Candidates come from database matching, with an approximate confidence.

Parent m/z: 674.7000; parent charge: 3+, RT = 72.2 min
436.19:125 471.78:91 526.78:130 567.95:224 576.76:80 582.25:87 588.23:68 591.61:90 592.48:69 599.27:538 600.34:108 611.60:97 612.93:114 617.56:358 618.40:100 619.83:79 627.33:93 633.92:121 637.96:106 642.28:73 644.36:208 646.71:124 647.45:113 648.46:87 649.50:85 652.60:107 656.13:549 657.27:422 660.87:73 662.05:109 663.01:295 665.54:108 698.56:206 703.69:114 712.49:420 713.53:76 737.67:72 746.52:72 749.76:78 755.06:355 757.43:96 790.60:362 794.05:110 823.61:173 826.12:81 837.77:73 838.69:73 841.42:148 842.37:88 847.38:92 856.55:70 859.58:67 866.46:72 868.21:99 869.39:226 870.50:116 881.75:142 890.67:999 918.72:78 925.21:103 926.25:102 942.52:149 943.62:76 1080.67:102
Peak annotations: 436.19 [y3]; 599.27 [y4]; 841.42 [y6]; 942.52 [y7]; 471.78 [y7²⁺]; 576.76 [y9²⁺]; 698.56 [y11²⁺]; 755.06 [y12²⁺]; 790.60 [y13²⁺]; 890.67 [y15²⁺]; 627.33 [b6]; 1080.67 [b10]; 591.61 [b11²⁺]; 656.13 [b12²⁺]; 794.05 [b14²⁺]; 582.25 [y4-NH3 or b11-H2O²⁺]; 712.49 [b13²⁺ or y5]; 600.34 [y4 M+1]; 842.37 [y6 M+1]; 943.62 [y7 M+1]
Rank 1: LESLALKDPLTEIYNFR
Certainty: 0.99
Elemental formula: C93H148N22O28
Theoretical neutral mass: 2021.0833 Da
Precursor mass error: -2.6 ppm
Explained intensity: 47%
Backbone bonds with an ion: 10 of 16
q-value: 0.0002
Neutral mass: 2021.078 Da
Residues the ladder does not order: L1-E2, S3-L4, K7-D8, P9-L10, N15-R17

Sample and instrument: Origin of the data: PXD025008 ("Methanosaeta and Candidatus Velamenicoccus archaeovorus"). Sample details: run type: fraction series; organism: Methanosaeta and Candidatus Velamenicoccus archaeovorus (enrichment culture); material: cells; medium: methanogenic medium with limonene as carbon source; extract: 10 000 S pellet (10kS cells); fraction: gel slice 01. enzyme=trypsin. The fragmentation method was CID, and the measurements were made on LTQ Orbitrap Velos. Fragment tolerance: 0.5 m/z.